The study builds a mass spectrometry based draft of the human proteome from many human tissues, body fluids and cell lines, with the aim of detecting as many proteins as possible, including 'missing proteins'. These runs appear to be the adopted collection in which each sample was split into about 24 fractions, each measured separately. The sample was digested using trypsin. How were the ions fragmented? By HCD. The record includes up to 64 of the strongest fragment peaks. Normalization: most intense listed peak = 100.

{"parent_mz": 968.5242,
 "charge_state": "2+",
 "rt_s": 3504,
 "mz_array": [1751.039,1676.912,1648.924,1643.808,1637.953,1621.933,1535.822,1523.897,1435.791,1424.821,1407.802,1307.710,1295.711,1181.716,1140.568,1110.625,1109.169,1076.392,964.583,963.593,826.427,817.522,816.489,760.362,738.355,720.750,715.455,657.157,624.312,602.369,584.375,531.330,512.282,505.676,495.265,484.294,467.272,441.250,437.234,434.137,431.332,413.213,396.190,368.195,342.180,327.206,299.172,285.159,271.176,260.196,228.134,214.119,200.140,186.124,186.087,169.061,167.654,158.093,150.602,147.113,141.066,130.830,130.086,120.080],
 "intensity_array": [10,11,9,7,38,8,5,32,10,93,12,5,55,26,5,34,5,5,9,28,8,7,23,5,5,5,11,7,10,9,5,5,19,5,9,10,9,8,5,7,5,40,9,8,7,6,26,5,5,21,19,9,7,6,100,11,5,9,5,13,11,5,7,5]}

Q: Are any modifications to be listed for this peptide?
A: Nope.

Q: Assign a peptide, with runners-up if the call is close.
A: ANINVENAFFTLARDIK (probable)

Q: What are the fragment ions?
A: 120.080 [immonium F]; 130.086 [y1-NH3]; 147.113 [y1]; 158.093 [a2]; 169.061 [b2-NH3]; 186.087 [b2]; 186.124 [int. NV-CO]; 200.140 [int. NI-CO]; 214.119 [int. NV]; 228.134 [int. NI]; 260.196 [y2]; 271.176 [a3]; 299.172 [b3]; 396.190 [b4-NH3]; 413.213 [b4]; 495.265 [b5-NH3]; 512.282 [b5]; 531.330 [y4]; 602.369 [y5]; 715.455 [y6]; 738.355 [b7-NH3]; 816.489 [y7]; 1110.625 [y9]; 1295.711 [y11]